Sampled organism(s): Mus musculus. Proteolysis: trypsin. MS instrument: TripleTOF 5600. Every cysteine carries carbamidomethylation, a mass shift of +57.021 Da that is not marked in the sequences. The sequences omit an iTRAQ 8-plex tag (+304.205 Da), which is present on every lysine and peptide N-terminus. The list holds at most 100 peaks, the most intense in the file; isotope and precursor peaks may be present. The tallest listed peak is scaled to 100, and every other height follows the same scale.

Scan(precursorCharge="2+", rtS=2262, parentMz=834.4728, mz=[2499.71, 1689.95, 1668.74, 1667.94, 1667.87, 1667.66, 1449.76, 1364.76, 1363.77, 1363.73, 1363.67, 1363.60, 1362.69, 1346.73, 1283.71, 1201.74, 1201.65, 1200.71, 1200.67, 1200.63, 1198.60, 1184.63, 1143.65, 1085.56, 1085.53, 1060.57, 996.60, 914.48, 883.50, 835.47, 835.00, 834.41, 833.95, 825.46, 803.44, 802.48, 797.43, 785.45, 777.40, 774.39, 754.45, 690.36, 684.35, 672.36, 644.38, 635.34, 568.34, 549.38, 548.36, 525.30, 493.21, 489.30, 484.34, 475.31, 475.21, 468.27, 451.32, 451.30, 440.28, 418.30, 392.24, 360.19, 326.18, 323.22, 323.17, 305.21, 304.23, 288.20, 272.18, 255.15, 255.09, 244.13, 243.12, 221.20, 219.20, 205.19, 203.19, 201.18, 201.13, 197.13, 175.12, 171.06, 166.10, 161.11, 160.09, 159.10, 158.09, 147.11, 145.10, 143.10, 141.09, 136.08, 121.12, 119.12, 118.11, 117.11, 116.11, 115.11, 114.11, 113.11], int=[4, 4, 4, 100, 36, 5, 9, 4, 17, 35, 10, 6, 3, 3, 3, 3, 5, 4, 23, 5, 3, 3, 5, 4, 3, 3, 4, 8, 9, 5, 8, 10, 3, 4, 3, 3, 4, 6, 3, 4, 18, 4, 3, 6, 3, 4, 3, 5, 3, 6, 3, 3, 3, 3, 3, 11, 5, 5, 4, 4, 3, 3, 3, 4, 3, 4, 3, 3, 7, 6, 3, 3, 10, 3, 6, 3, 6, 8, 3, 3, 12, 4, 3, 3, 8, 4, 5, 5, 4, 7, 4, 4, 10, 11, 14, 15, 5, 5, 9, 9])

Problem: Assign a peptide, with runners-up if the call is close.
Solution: YGFIEGNVVIPR
Certainty: 0.99
Other candidates: none in contention

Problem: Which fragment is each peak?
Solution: {"175.12": "y1+ +R", "754.45": "y7+", "883.50": "y8+ +E", "996.60": "y9+ +I", "1143.65": "y10+ +F", "1200.67": "y11+ +G", "468.27": "b1+ +Y", "525.30": "b2+ +G", "672.36": "b3+ +F", "785.45": "b4+ +I", "914.48": "b5+ +E", "1085.56": "b7+ +GN", "1184.63": "b8+ +V", "1283.71": "b9+ +V", "158.09": "y1-NH3+", "255.15": "y2-NH3+", "440.28": "a1+", "644.38": "a3+", "825.46": "prec-H2O++", "1667.94": "prec+", "136.08": "imm. Y", "305.21": "intact tag", "113.11": "reporter", "114.11": "reporter", "115.11": "reporter", "116.11": "reporter", "117.11": "reporter", "118.11": "reporter", "119.12": "reporter", "121.12": "reporter"}